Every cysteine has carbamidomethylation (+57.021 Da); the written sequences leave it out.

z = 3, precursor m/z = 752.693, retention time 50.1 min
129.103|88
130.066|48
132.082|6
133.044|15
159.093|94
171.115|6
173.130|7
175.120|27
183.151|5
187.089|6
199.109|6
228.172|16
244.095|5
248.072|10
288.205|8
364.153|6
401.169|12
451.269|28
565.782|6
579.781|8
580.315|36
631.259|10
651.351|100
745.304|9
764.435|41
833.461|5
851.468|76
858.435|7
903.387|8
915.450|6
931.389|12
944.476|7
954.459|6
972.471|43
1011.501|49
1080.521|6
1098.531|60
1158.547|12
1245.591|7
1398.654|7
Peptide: KVPTSN[Deamidated]TEGGWSCSLAEYIR (confidence 90%)
Modified residues: deamidation on N6 | Calculated monoisotopic mass: 2255.0528 Da | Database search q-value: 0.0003 | Precursor neutral mass: 2255.057 Da | Order taken from the database: K1-V2, P3-E8
Fragment ions:
133.04 C(cam) immonium
159.09 W immonium
171.12 PT-CO internal
175.12 y1
199.11 PT internal
228.17 b2
244.10 EGG internal
248.07 SC internal
288.21 y2
364.15 AEY internal
401.17 PTSN[Deamidated] internal
451.27 y3
579.78 b11²⁺
580.32 y4
631.26 PTSN[Deamidated]TE internal
651.35 y5
764.44 y6
833.46 y7-H2O
851.47 y7
858.44 b8
915.45 b9
944.48 a10
954.46 b10-H2O
972.47 b10
1011.50 y8
1080.52 y9-H2O
1098.53 y9
1158.55 b11
1245.59 b12
1398.65 y12

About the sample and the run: The digest was prepared with trypsin. Fragmentation was carried out by HCD, with Orbitrap Exploris 480 as the instrument.